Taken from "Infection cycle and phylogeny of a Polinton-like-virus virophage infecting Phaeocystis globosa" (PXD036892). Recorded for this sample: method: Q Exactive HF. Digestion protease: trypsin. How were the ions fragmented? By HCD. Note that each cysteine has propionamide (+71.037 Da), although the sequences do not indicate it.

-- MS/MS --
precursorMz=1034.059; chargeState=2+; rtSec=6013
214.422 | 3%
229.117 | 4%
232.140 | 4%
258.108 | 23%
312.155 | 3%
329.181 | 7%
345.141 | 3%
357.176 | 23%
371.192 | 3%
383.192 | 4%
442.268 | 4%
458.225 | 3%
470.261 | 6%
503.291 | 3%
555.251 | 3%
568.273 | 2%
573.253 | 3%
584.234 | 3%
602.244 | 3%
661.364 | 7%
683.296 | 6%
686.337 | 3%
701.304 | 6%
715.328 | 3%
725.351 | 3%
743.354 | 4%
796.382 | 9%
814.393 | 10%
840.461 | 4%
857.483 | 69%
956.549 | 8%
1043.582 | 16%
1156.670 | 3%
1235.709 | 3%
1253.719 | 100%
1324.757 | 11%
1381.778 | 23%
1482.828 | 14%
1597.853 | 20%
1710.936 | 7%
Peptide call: GAEVIDTGAPISVPVGTGTLGR (firm)
PTMs: none
Monoisotopic mass: 2066.1008 Da
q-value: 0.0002
Source protein: ATP synthase subunit beta, chloroplastic (atpB, R9ZU48)
Residues: 71-92
Order not shown by the fragments: G1-E3, P14-V15, G16-T17, G18-L20, G21-R22
Ion assignments: [(232.140, "y2"), (503.291, "y5"), (661.364, "y7"), (857.483, "y9"), (956.549, "y10"), (1043.582, "y11"), (1156.670, "y12"), (1253.719, "y13"), (1324.757, "y14"), (1381.778, "y15"), (1482.828, "y16"), (1597.853, "y17"), (1710.936, "y18"), (258.108, "b3"), (357.176, "b4"), (470.261, "b5"), (686.337, "b7"), (743.354, "b8"), (814.393, "b9"), (840.461, "y9-NH3"), (1235.709, "y13-H2O"), (725.351, "b8-H2O"), (796.382, "b9-H2O"), (329.181, "a4"), (442.268, "a5"), (229.117, "EV internal"), (345.141, "DTGA internal")]